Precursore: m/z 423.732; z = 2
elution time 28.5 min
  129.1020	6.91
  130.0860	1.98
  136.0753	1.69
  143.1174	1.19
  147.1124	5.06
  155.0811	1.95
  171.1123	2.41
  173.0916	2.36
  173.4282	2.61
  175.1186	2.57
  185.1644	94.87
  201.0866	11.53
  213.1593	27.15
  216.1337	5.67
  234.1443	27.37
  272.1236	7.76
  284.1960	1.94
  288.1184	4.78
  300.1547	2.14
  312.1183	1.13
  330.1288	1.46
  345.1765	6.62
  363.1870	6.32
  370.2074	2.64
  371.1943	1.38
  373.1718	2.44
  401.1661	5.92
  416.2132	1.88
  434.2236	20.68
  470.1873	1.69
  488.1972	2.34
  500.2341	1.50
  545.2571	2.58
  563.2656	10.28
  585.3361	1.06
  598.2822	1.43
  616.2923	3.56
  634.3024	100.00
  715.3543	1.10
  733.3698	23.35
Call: IVAEAESK (0.99)
PTMs: none | Theoretical neutral mass: 845.4494 Da | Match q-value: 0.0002 | Precursor neutral mass: 845.449 Da | Order not shown by the fragments: none
Labelled peaks: 147.1124 (y1); 234.1443 (y2); 363.1870 (y3); 434.2236 (y4); 563.2656 (y5); 634.3024 (y6); 733.3698 (y7); 213.1593 (b2); 284.1960 (b3); 129.1020 (y1-H2O); 130.0860 (y1-NH3); 216.1337 (y2-H2O); 345.1765 (y3-H2O); 416.2132 (y4-H2O); 545.2571 (y5-H2O); 616.2923 (y6-H2O); 715.3543 (y7-H2O); 185.1644 (a2); 143.1174 (int VA-CO); 171.1123 (int VA); 173.0916 (int AE-CO); 201.0866 (int AE); 272.1236 (int AEA); 288.1184 (int AES); 300.1547 (int VAE); 312.1183 (int EAE-H2O); 330.1288 (int EAE); 371.1943 (int VAEA); 401.1661 (int AEAE)

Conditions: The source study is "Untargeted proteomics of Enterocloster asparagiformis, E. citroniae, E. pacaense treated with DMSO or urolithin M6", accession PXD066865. Recorded for this sample: material: cell lysate; treatment: vehicle (DMSO); time: 4 h. Proteins were proteolysed with trypsin. The spectra were recorded on Orbitrap Fusion.